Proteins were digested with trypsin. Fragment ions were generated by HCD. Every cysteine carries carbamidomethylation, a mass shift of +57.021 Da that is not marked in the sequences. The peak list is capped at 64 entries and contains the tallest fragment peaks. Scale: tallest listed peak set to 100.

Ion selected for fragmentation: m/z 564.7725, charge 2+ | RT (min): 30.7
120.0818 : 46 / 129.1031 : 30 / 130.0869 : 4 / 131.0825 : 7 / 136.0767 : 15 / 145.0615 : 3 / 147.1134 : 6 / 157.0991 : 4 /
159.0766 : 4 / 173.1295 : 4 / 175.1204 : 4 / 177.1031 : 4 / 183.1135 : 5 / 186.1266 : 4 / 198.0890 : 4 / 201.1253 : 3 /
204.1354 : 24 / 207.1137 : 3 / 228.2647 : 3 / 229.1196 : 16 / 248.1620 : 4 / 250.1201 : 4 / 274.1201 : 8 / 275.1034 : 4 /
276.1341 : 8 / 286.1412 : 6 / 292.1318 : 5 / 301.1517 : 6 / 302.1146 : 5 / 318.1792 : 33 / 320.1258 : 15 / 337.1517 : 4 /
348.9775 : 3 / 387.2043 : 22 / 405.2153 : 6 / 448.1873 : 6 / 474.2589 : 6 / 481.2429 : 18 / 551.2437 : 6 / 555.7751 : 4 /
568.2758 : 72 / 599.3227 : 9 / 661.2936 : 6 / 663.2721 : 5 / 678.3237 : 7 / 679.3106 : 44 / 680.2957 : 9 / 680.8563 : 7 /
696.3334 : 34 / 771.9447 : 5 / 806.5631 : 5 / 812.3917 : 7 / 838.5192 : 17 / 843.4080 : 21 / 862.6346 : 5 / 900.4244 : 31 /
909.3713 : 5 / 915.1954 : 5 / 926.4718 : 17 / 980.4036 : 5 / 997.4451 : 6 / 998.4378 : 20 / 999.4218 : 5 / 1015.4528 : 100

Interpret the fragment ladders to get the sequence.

A neutral mass of 1127.530 Da follows from the precursor at m/z 564.7725 with charge 2+.

For the y series, read from the C-terminus and start from water plus a proton (19.018):
y1 147.1134: +128.0956 = K
y2 204.1354: +57.0220 = G
y3 318.1792: +114.0438 = N
y4 481.2429: +163.0637 = Y
y5 568.2758: +87.0329 = S
y6 696.3334: +128.0576 = Q
y7 843.4080: +147.0746 = F
y8 900.4244: +57.0164 = G
y9 1015.4528: +115.0284 = a mass that would fit D
MH+ exceeds the last y ion by 113.08, corresponding to L/I

b series, N-terminal residue first, counted from a proton (1.007):
b2 229.1196: +228.1123 = a gap consistent with D + L/I, or E + V, or M + P
b3 286.1412: +57.0216 = G

Result: L[gap 115.0284]GFQSYNGK, incomplete where a mass is shown. Any L could be I.

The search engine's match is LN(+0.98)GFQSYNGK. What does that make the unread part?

115.0284: N(+0.98), 115.027 by calculation
Whole peptide: calculated 1127.525 Da, measured 1127.530.

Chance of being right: 99%
Peak labels: {"immonium F": 120.0818, "y1-H2O": 129.1031, "y1-NH3": 130.0869, "immonium Y": 136.0767, "y1": 147.1134, "y2-H2O": 186.1266, "a2": 201.1253, "y2": 204.1354, "b2": 229.1196, "internal-FQ": 276.1341, "b3": 286.1412, "y3-NH3": 301.1517, "y3": 318.1792, "internal-N(+0.98)GF": 320.1258, "internal-N(+0.98)GFQ": 448.1873, "y4": 481.2429, "y5-NH3": 551.2437, "y5": 568.2758, "y6-H2O": 678.3237, "y6-NH3": 679.3106, "y6": 696.3334, "y7": 843.4080, "y8": 900.4244, "y9-H2O": 997.4451, "y9": 1015.4528}